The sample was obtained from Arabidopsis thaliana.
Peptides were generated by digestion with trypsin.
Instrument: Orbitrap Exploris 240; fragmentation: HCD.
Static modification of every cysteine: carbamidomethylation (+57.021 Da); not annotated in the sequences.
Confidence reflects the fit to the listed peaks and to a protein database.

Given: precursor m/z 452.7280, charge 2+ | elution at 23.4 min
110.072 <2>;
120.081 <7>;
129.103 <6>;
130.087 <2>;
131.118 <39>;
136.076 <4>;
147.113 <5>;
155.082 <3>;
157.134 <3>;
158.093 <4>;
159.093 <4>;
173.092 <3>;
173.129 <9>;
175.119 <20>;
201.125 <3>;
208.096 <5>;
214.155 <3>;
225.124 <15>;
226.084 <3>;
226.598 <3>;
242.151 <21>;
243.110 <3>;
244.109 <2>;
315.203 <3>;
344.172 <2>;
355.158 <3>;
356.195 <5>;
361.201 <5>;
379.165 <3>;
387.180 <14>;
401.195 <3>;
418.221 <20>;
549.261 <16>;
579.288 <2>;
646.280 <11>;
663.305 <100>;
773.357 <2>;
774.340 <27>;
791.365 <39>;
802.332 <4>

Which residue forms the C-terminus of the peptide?
R = arginine.

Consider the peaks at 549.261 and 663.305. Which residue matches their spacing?
The gap is 114.044, which matches asparagine (N), residue mass 114.043.

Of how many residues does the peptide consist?
It contains 7 residues.

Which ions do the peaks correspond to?
y(1)+ 175.12 | y(2)+ 361.20 | y(3)+ 418.22 | y(4)+ 549.26 | y(5)+ 663.31 | y(6)+ 791.37 | b(2)+ 242.15 | b(3)+ 356.20 | y(1)-NH3+ 158.09 | y(2)-NH3+ 344.17 | y(3)-NH3+ 401.20 | y(5)-NH3+ 646.28 | y(6)-NH3+ 774.34 | b(2)-NH3+ 225.12 | a(2)+ 214.16 | internal QN 243.11 | internal GW 244.11 | immonium W 159.09

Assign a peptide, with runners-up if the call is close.
IQNMGWR [almost certain]

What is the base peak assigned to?
m/z 663.305 is identified as y(5)+, representing the last 5 residues (NMGWR), charge 1+.